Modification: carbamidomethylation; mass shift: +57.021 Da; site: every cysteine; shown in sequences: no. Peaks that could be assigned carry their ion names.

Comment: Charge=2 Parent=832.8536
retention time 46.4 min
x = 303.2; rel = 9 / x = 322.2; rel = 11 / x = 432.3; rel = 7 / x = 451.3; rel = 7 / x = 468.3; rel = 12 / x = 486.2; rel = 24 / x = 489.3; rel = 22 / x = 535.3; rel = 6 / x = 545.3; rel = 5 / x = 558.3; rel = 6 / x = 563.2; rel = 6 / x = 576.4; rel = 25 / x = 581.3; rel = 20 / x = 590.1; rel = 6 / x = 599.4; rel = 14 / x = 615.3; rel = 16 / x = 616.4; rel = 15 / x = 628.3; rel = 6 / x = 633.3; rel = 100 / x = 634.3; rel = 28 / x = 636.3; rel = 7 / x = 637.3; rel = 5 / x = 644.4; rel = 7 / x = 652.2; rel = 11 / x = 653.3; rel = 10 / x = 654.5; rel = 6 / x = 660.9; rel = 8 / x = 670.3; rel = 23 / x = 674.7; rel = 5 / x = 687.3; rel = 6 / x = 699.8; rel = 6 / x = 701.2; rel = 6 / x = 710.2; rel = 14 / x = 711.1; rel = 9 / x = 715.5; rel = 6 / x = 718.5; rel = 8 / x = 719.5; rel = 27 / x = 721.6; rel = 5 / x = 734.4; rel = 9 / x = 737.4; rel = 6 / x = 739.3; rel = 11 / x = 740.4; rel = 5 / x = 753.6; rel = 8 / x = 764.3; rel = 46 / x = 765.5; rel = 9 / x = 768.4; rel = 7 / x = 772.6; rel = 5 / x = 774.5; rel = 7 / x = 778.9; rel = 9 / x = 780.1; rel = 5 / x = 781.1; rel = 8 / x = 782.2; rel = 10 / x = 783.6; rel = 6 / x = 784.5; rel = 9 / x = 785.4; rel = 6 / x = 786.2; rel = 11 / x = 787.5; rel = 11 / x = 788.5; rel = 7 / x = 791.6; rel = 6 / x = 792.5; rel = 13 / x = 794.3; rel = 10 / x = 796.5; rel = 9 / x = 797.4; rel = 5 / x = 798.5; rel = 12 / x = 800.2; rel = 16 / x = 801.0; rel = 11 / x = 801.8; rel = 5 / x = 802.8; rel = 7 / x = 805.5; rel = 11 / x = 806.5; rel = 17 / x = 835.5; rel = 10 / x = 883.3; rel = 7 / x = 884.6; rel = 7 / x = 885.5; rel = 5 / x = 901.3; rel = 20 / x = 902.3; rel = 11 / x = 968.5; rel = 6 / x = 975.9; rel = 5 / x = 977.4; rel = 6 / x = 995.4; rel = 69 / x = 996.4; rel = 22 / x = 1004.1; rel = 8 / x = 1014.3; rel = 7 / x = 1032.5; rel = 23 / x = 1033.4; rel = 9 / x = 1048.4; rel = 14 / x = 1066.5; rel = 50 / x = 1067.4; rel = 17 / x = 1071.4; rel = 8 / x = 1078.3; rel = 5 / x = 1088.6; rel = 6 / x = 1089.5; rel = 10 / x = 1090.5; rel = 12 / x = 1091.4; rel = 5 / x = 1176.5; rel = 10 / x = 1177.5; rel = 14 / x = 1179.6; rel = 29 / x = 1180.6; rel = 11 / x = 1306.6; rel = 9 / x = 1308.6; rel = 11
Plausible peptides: no confident match

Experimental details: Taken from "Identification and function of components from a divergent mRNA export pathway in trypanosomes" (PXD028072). Organism of origin: Trypanosoma cruzi Dm28c. Recorded for this sample: strain: Dm28c; genotype: wild type. Proteolytic enzyme: trypsin. Instrument used: LTQ Orbitrap XL ETD. Fragment m/z values are accurate only to about 0.5.